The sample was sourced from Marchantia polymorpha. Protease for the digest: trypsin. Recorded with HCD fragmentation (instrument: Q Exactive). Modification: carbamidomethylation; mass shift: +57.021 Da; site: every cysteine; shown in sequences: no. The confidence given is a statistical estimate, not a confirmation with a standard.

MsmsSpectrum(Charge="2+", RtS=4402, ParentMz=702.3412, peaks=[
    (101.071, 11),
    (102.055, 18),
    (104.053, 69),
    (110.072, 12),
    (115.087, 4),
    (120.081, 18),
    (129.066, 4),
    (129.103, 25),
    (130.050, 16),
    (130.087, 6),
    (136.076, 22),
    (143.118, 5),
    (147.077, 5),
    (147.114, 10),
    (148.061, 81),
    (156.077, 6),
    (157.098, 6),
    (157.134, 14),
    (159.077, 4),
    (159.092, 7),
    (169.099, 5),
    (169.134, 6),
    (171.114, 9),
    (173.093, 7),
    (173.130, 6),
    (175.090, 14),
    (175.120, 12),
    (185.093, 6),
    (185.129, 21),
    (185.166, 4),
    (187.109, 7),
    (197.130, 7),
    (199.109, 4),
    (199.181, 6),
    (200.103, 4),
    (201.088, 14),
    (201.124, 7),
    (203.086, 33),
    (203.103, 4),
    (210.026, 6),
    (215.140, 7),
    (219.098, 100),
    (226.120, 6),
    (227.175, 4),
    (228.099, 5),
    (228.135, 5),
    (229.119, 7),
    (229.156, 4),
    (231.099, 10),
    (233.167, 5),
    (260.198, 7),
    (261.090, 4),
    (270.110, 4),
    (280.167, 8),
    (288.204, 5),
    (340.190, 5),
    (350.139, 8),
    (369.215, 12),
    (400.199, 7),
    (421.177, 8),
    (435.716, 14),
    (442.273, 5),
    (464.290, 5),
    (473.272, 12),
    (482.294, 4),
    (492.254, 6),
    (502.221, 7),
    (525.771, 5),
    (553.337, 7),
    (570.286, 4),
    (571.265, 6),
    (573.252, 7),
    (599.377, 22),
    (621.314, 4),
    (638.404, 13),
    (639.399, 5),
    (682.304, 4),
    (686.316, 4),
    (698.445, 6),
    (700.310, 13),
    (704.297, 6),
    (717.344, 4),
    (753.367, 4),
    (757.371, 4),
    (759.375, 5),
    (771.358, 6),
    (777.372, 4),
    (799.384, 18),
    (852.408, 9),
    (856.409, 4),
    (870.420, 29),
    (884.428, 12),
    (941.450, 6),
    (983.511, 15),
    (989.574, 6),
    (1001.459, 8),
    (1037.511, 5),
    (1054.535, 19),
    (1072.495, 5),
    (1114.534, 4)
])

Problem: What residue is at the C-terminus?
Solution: That is glutamate (E).

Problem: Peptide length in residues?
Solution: A total of 14 residues.

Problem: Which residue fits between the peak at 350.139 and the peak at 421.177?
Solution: The gap comes to 71.038. The residue that fits is alanine (A), residue mass 71.037.

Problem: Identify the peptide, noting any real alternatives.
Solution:
1. IAPSLASDEVAMAE, probability 99%

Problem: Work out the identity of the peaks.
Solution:
102.055  Imm-E
104.053  Imm-M
130.050  y1-H2O+
148.061  y1+
157.134  a2+
185.129  b2+
201.088  y2-H2O+
219.098  y2+
350.139  y3+
369.215  b4+
421.177  y4+
464.290  b5-H2O+
482.294  b5+
553.337  b6+
884.428  b9+
983.511  b10+
1054.535  b11+